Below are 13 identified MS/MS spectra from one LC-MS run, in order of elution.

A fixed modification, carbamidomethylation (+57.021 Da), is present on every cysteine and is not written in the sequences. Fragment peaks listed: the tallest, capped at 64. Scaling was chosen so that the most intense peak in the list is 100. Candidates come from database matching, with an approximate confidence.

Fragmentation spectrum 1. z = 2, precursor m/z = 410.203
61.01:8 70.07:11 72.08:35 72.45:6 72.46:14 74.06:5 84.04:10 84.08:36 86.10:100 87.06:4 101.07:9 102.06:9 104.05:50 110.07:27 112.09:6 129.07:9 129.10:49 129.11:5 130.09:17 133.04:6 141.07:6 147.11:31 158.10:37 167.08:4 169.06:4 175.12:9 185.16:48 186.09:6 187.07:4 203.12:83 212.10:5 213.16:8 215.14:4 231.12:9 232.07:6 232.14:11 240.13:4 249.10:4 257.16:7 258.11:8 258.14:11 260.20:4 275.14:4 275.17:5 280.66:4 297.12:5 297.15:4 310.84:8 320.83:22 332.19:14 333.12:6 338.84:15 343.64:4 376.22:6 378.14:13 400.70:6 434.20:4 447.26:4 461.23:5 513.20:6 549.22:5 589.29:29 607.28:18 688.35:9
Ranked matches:
  MVGAEGQK (confidence 99%)
Modifications: none
Molecular formula: C33H58N10O12S
From protein: Iron-sulfur cluster carrier protein (nubp, A0A0K2GGU8)
Fragment matches: 72.08 [immonium V] | 84.04 [immonium E-H2O] | 84.08 [immonium K-NH3] | 101.07 [immonium Q] | 102.06 [immonium E] | 104.05 [immonium M] | 129.10 [y_1-H2O] | 130.09 [y_1-NH3] | 147.11 [y_1] | 203.12 [a_2] | 231.12 [b_2] | 257.16 [y_2-H2O] | 258.11 [internal GAE] | 258.14 [y_2-NH3] | 275.17 [y_2] | 332.19 [y_3] | 461.23 [y_4] | 589.29 [y_6] | 688.35 [y_7]

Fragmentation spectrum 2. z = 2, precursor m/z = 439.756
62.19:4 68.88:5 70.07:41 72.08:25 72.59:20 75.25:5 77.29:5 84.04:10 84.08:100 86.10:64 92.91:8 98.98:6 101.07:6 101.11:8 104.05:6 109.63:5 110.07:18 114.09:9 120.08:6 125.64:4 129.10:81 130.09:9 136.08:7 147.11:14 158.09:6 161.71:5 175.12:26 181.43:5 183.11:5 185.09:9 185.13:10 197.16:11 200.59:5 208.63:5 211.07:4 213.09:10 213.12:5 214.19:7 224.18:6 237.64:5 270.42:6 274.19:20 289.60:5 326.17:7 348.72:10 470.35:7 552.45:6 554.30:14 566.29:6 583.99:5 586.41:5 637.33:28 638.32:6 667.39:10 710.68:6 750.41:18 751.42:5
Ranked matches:
  KLAYEVR (confidence 99%)
Modifications: none
Molecular formula: C40H67N11O11
From protein: Small ribosomal subunit protein bS6 (rpsF, A0A0K2G8Z5)
Fragment matches: 72.08 [immonium V] | 84.04 [immonium E-H2O] | 84.08 [immonium K-NH3] | 86.10 [immonium L/I] | 101.11 [a_1] | 136.08 [immonium Y] | 158.09 [y_1-NH3] | 175.12 [y_1] | 214.19 [a_2] | 224.18 [b_2-H2O] | 274.19 [y_2] | 566.29 [y_4] | 637.33 [y_5] | 750.41 [y_6]

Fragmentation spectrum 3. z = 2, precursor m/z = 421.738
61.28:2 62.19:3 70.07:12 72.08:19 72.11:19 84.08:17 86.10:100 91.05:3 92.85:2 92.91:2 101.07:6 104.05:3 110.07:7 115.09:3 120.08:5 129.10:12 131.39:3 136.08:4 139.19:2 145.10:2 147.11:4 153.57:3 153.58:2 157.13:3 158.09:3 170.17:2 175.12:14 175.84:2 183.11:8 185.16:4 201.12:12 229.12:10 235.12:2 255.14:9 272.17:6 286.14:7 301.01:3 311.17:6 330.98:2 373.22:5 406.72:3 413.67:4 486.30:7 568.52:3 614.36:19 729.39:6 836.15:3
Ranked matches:
  LDGALTPR (confidence 99%)
Modifications: none
Molecular formula: C36H63N11O12
From protein: Putative Transposon Tn7 transposition protein TnsB (NITMOv2_0119, A0A0K2GJK8)
Fragment matches: 70.07 [immonium P] | 86.10 [immonium L/I] | 158.09 [y_1-NH3] | 175.12 [y_1] | 201.12 [a_2] | 229.12 [b_2] | 255.14 [y_2-NH3] | 272.17 [y_2] | 286.14 [b_3] | 373.22 [y_3] | 486.30 [y_4] | 614.36 [y_6] | 729.39 [y_7]

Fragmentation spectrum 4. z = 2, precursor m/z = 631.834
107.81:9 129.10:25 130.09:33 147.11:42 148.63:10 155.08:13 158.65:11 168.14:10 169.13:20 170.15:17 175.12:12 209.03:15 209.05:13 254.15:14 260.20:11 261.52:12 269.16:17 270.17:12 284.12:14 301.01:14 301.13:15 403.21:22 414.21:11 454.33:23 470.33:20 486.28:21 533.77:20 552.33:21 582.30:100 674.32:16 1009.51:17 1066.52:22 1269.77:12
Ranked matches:
  VPGEFKDETIK (confidence 99%)
Modifications: none
Molecular formula: C57H91N13O19
From protein: Putative Peptidyl-prolyl cis-trans isomerase D (NITMOv2_0866, A0A0K2G8J9)
Fragment matches: 129.10 [y_1-H2O] | 130.09 [y_1-NH3] | 147.11 [y_1] | 169.13 [a_2] | 254.15 [b_3] | 260.20 [y_2] | 284.12 [internal PGE] | 533.77 [y_9²⁺] | 582.30 [y_10²⁺] | 1009.51 [y_8]

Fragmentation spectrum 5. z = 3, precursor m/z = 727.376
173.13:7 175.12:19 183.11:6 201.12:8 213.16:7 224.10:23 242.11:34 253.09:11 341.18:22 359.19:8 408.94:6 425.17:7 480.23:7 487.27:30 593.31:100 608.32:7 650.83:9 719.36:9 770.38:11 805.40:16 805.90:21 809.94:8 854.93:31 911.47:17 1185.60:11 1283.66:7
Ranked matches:
  GTTVIVATHDPDVMAQVNRR (confidence 90%)
Modifications: none
Molecular formula: C91H154N30O30S
From protein: Cell division ATP-binding protein FtsE (ftsE, A0A0K2GG77)
Fragment matches: 173.13 [internal TV-CO] | 175.12 [y_1] | 183.11 [internal TV-H2O] | 201.12 [internal TV] | 213.16 [internal VI] | 242.11 [b_3-H2O] | 253.09 [internal HD] | 341.18 [b_4-H2O] | 359.19 [b_4] | 487.27 [y_8²⁺] | 593.31 [y_10²⁺] | 650.83 [y_11²⁺] | 719.36 [b_14²⁺] | 805.40 [y_14²⁺] | 805.90 [y_14²⁺ iso1] | 854.93 [y_15²⁺] | 911.47 [y_16²⁺] | 1185.60 [y_10]

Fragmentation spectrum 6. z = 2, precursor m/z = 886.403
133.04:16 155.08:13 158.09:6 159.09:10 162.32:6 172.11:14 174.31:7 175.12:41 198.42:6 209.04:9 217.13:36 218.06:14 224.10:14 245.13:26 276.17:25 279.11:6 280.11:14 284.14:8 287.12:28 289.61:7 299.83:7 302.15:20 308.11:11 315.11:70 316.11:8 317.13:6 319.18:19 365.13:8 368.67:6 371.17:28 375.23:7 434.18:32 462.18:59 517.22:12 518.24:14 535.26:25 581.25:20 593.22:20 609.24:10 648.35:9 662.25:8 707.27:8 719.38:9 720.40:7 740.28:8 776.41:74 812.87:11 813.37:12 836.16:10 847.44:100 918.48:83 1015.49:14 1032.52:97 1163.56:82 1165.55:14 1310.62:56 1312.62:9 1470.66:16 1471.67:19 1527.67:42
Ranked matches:
  FPGCFMNAAGALCVTR (confidence 99%)
Modifications: only the fixed ones
Molecular formula: C76H118N22O21S3
From protein: Dihydroorotate dehydrogenase (pyrD, A0A0K2G972)
Fragment matches: 133.04 [immonium C(cam)] | 155.08 [internal PG] | 158.09 [y_1-NH3] | 175.12 [y_1] | 217.13 [a_2] | 218.06 [internal GC] | 245.13 [b_2] | 276.17 [y_2] | 279.11 [internal FM] | 280.11 [internal CF-CO] | 284.14 [b_3-H2O] | 302.15 [b_3] | 308.11 [internal CF] | 315.11 [internal PGC] | 317.13 [internal MNA] | 365.13 [internal GCF] | 375.23 [y_3] | 434.18 [a_4] | 462.18 [b_4] | 518.24 [y_4-NH3] | 535.26 [y_4] | 581.25 [a_5] | 593.22 [internal PGCFM] | 609.24 [b_5] | 648.35 [y_5] | 719.38 [y_6] | 740.28 [b_6] | 776.41 [y_7] | 812.87 [y_15²⁺] | 813.37 [y_15²⁺ iso1] | 847.44 [y_8] | 918.48 [y_9] | 1015.49 [y_10-NH3] | 1032.52 [y_10] | 1163.56 [y_11] | 1310.62 [y_12] | 1470.66 [y_13] | 1471.67 [y_13 iso1] | 1527.67 [y_14]

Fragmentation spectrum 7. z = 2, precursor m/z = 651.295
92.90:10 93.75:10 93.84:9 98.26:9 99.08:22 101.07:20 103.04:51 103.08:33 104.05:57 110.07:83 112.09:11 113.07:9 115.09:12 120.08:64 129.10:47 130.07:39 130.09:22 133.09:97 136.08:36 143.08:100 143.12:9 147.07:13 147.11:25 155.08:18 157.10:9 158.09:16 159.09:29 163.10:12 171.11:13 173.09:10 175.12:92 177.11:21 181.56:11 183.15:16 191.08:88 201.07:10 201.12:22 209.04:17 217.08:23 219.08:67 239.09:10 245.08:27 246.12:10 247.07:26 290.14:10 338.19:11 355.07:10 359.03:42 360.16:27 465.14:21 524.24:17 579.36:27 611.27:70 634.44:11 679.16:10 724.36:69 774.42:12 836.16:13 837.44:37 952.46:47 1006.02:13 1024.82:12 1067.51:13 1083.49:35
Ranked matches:
  SMMDILSFSDR (confidence 99%)
Modifications: none
Molecular formula: C54H88N14O19S2
From protein: Transporter (NITMOv2_3437, A0A0K2GG36)
Fragment matches: 104.05 [immonium M] | 112.09 [immonium R-NH3] | 120.08 [immonium F] | 158.09 [y_1-NH3] | 175.12 [y_1] | 191.08 [a_2] | 201.07 [b_2-H2O] | 219.08 [b_2] | 290.14 [y_2] | 360.16 [y_3-NH3] | 465.14 [b_4] | 524.24 [y_4] | 611.27 [y_5] | 724.36 [y_6] | 837.44 [y_7] | 952.46 [y_8] | 1083.49 [y_9]

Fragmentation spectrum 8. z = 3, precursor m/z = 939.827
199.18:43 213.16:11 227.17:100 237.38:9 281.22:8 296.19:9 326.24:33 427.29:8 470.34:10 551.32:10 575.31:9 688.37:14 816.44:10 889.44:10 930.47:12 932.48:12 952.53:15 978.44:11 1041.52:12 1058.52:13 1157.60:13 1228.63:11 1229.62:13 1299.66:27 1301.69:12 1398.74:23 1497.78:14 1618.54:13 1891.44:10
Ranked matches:
  ILVLTSYAEDNTVVAAVQNGAHGYALK (confidence 90%)
Modifications: none
Molecular formula: C126H201N33O40
From protein: Transcriptional regulatory protein DevR (DosR) (devR, A0A0K2G7Q0)
Fragment matches: 199.18 [a_2] | 213.16 [internal LV] | 227.17 [b_2] | 326.24 [b_3] | 427.29 [internal LVLT] | 551.32 [y_5] | 688.37 [y_6] | 816.44 [y_8] | 930.47 [y_9] | 1041.52 [y_10-NH3] | 1058.52 [y_10] | 1157.60 [y_11] | 1228.63 [y_12] | 1299.66 [y_13] | 1398.74 [y_14] | 1497.78 [y_15]

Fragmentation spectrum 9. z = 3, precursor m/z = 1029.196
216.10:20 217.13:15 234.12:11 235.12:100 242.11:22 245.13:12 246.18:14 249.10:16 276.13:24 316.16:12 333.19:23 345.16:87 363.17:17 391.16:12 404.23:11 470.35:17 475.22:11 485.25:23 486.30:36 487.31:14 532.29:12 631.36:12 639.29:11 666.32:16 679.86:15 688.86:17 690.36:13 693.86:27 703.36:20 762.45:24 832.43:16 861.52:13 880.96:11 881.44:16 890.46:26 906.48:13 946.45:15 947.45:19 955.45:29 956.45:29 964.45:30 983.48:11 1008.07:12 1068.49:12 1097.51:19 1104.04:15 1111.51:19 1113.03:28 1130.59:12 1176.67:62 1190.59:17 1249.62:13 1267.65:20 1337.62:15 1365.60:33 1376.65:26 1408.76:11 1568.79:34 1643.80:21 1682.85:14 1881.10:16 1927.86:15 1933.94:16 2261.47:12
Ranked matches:
  HPQHVVEAALAGGHICTMPFAVFQQLVK (confidence 90%)
Modifications: only the fixed ones
Molecular formula: C140H217N39O36S2
From protein: Probable transaldolase (tal, A0A0K2G788)
Fragment matches: 217.13 [internal PF-CO] | 235.12 [b_2] | 245.13 [internal PF] | 246.18 [y_2] | 276.13 [internal FQ] | 316.16 [internal PFA] | 345.16 [b_3-H2O] | 363.17 [b_3] | 485.25 [b_9²⁺] | 690.36 [internal PFAVFQ] | 693.86 [b_14-H2O²⁺] | 762.45 [y_6] | 832.43 [y_14-H2O²⁺] | 861.52 [y_7] | 946.45 [b_18-H2O²⁺] | 955.45 [b_18²⁺] | 1104.04 [b_21-H2O²⁺] | 1113.03 [b_21²⁺] | 1176.67 [y_10] | 1249.62 [b_13-H2O] | 1267.65 [b_13] | 1408.76 [y_12] | 1568.79 [y_13]

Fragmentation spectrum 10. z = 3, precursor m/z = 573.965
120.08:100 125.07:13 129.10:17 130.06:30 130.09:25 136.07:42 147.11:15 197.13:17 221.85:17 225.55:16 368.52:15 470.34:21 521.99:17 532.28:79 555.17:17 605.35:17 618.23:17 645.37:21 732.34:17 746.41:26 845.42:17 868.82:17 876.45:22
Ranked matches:
  RLFDLTEIFDHWK (confidence 99%)
Modifications: none
Molecular formula: C82H118N20O21
From protein: CMP/dCMP-type deaminase domain-containing protein (NITMOv2_1374, A0A0K2G9Z9)
Fragment matches: 120.08 [immonium F] | 129.10 [y_1-H2O] | 130.09 [y_1-NH3] | 147.11 [y_1] | 532.28 [b_4] | 645.37 [b_5] | 732.34 [y_5] | 746.41 [b_6] | 845.42 [y_6]

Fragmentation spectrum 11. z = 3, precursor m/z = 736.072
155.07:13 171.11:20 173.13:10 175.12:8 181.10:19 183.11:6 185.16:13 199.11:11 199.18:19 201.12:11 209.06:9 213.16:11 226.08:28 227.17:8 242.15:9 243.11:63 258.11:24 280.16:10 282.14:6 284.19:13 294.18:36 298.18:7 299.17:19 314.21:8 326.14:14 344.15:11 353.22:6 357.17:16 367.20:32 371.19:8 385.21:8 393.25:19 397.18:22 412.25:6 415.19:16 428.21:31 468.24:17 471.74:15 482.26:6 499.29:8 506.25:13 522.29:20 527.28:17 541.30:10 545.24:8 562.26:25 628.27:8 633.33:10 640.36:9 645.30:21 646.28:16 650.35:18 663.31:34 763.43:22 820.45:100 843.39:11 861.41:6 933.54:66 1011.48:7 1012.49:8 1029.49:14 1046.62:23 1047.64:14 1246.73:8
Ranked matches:
  NQTAFTPTVSLIIGLQEVFK (confidence 99%)
Modifications: none
Molecular formula: C102H164N24O30
From protein: Serine-glyoxylate transaminase (sgaA, A0A0K2GGS4)
Fragment matches: 171.11 [internal IG] | 173.13 [internal TV-CO] | 181.10 [internal TP-H2O] | 183.11 [internal TV-H2O] | 199.11 [internal TP] | 199.18 [internal LI-CO] | 201.12 [internal TV] | 226.08 [b_2-NH3] | 227.17 [internal LI] | 242.15 [internal LQ] | 243.11 [b_2] | 258.11 [internal QE] | 280.16 [internal PTV-H2O] | 284.19 [internal IIG] | 294.18 [y_2] | 298.18 [internal PTV] | 299.17 [internal GLQ] | 314.21 [internal SLI] | 326.14 [b_3-H2O] | 344.15 [b_3] | 357.17 [internal QEV] | 371.19 [internal LQE] | 385.21 [internal PTVS] | 393.25 [y_3] | 397.18 [b_4-H2O] | 412.25 [internal IGLQ] | 415.19 [b_4] | 428.21 [internal GLQE] | 522.29 [y_4] | 562.26 [b_5] | 645.30 [b_6-H2O] | 646.28 [b_6-NH3] | 650.35 [y_5] | 663.31 [b_6] | 763.43 [y_6] | 820.45 [y_7] | 843.39 [b_8-H2O] | 933.54 [y_8] | 1029.49 [b_10-H2O] | 1046.62 [y_9] | 1246.73 [y_11]

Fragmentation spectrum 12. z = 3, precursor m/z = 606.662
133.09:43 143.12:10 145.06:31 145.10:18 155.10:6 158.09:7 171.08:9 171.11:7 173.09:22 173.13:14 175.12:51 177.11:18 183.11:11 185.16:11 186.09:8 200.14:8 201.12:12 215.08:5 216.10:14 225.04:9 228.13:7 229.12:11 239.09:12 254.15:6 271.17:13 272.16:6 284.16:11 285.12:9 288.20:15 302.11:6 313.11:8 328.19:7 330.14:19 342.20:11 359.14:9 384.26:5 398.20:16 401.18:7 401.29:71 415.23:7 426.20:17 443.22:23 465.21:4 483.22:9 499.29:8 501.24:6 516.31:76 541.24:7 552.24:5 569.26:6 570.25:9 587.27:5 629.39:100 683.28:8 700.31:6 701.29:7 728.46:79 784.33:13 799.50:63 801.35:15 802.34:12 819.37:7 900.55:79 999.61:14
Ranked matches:
  SGANLGSMTVTAVLDLLR (confidence 99%)
Modifications: none
Molecular formula: C77H136N22O26S
From protein: Threonine--tRNA ligase (thrS, A0A0K2G831)
Fragment matches: 143.12 [internal LG-CO] | 145.06 [b_2] | 145.10 [internal TA-CO] | 158.09 [y_1-NH3] | 171.11 [internal LG] | 173.09 [internal TA] | 173.13 [internal TV-CO] | 175.12 [y_1] | 183.11 [internal TV-H2O] | 186.09 [internal AN] | 200.14 [internal NL-CO] | 201.12 [internal TV] | 216.10 [b_3] | 228.13 [internal NL] | 229.12 [internal LD] | 254.15 [internal VTA-H2O] | 271.17 [y_2-NH3] | 272.16 [internal VTA] | 288.20 [y_2] | 313.11 [b_4-NH3] | 330.14 [b_4] | 342.20 [internal LDL] | 384.26 [y_3-NH3] | 401.29 [y_3] | 426.20 [b_5-NH3] | 443.22 [b_5] | 483.22 [b_6-NH3] | 499.29 [y_4-NH3] | 516.31 [y_4] | 569.26 [b_7-H2O] | 570.25 [b_7-NH3] | 587.27 [b_7] | 629.39 [y_5] | 700.31 [b_8-H2O] | 701.29 [b_8-NH3] | 728.46 [y_6] | 799.50 [y_7] | 801.35 [b_9-H2O] | 802.34 [b_9-NH3] | 819.37 [b_9] | 900.55 [y_8] | 999.61 [y_9]

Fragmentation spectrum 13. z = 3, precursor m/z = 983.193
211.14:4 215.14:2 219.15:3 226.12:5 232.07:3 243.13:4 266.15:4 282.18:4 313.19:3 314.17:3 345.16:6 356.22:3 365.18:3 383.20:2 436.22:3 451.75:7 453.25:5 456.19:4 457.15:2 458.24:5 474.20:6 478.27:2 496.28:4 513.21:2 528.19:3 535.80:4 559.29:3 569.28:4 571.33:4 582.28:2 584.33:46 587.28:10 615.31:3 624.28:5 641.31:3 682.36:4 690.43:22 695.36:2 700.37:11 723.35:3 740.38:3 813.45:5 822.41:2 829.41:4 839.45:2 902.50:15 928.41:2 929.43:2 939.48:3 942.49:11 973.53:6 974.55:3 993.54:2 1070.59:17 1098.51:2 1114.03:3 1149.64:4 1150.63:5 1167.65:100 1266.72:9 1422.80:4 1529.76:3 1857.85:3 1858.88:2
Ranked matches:
  ELACIILEPIAGNMGVVPPAPDFLAALR (confidence 99%)
Modifications: only the fixed ones
Molecular formula: C134H219N33O37S2
From protein: Glutamate-1-semialdehyde 2,1-aminomutase (hemL, A0A0K2GJ57)
Fragment matches: 211.14 [internal PI] | 215.14 [a_2] | 232.07 [internal AC] | 243.13 [b_2] | 266.15 [internal PPA] | 282.18 [internal PIA] | 314.17 [b_3] | 345.16 [internal LAC] | 356.22 [internal ILE] | 451.75 [y_8²⁺] | 453.25 [internal PIAGN] | 456.19 [b_4-H2O] | 458.24 [internal LACI] | 474.20 [b_4] | 478.27 [y_9-H2O²⁺] | 535.80 [y_10²⁺] | 559.29 [a_5] | 569.28 [b_5-H2O] | 584.33 [y_11²⁺] | 587.28 [b_5] | 615.31 [internal PDFLAA] | 682.36 [b_6-H2O] | 690.43 [y_6] | 700.37 [b_6] | 813.45 [b_7] | 902.50 [y_8] | 942.49 [b_8] | 973.53 [y_9] | 1070.59 [y_10] | 1149.64 [y_11-H2O] | 1150.63 [y_11-NH3] | 1167.65 [y_11] | 1266.72 [y_12] | 1422.80 [y_14]

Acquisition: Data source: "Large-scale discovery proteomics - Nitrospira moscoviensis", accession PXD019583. The specimen is from Nitrospira moscoviensis. The sample: run type: fraction series; strain: M-1; genome: NZ_CP011801.1; material: cells; medium: NOB mineral salts medium with nitrite; setting: membrane bioreactor, steady state; extract: soluble protein fraction, high pH reversed-phase fractionated; fraction: high pH fraction 8. The peptides come from proteins digested with trypsin. The measurements were made on Q Exactive.